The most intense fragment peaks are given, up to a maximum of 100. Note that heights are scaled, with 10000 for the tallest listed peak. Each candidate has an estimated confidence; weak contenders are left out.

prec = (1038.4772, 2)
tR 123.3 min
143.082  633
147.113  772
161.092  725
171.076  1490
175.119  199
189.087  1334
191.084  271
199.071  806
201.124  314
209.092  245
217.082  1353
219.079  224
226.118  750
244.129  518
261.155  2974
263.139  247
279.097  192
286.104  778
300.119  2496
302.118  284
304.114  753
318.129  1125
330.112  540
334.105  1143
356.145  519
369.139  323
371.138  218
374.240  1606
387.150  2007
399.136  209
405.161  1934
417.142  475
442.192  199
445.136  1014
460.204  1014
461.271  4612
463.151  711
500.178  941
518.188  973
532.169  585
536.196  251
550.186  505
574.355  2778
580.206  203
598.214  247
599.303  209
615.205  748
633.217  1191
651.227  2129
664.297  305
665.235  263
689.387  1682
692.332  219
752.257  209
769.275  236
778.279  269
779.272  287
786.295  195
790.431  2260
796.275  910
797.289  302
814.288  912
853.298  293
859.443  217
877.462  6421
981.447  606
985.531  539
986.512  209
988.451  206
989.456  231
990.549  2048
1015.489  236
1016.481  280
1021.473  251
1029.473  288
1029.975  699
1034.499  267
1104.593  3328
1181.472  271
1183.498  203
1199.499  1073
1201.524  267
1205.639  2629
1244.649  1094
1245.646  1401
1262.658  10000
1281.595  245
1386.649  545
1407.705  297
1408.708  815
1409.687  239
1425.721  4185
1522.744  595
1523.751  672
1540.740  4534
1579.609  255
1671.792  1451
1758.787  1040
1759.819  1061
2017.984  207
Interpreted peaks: 147.113 (y1 +K) | 261.155 (y2 +N) | 374.240 (y3 +L) | 461.271 (y4 +S) | 574.355 (y5 +L) | 689.387 (y6 +D) | 790.431 (y7 +T) | 877.462 (y8 +S) | 990.549 (y9 +L) | 1104.593 (y10 +N) | 1205.639 (y11 +T) | 1262.658 (y12 +G) | 1425.721 (y13 +Y) | 1540.740 (y14 +D) | 1671.792 (y15 +M) | 189.087 (b2 +TS) | 318.129 (b3 +E) | 405.161 (b4 +S) | 536.196 (b5 +M) | 651.227 (b6 +D) | 814.288 (b7 +Y) | 1199.499 (b11) | 244.129 (y2-NH3) | 859.443 (y8-H2O) | 1244.649 (y12-H2O) | 1407.705 (y13-H2O) | 1408.708 (y13-NH3) | 1522.744 (y14-H2O) | 171.076 (b2-H2O) | 300.119 (b3-H2O) | 387.150 (b4-H2O) | 518.188 (b5-H2O) | 633.217 (b6-H2O) | 796.275 (b7-H2O) | 853.298 (b8-H2O) | 1181.472 (b11-H2O) | 161.092 (a2) | 786.295 (a7) | 1029.473 (parent-H2O++) | 191.084 (int. SM-CO) | 199.071 (int. SE-H2O) | 201.124 (int. LS) | 217.082 (int. SE) | 219.079 (int. SM) | 279.097 (int. DY) | 286.104 (int. SES-H2O) | 304.114 (int. SES) | 334.105 (int. SMD) | 463.151 (int. ESMD) | 1029.975 (parent-H2O++ isotope) | 1245.646 (y12-H2O isotope) | 1523.751 (y14-H2O isotope)
Leading candidate: TSESMDYGTNLSTDLSLNK, 99%
Mass error: +1.6 ppm | Cleavages seen: 17 of 18 | From protein: Serine/threonine-protein kinase 10 (STK10, O94804) | Species: Homo sapiens | Residues whose order the peaks leave open: T1-S2

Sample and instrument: The specimen is from Homo sapiens. Sample conditions: material: peripheral blood mononuclear cell nuclear extract; treatment: none (nuclear proteome); extract: nuclear extract, FASP digest; method: label-free, SAX fractionation; fraction: SAX pH 3. These are HCD spectra.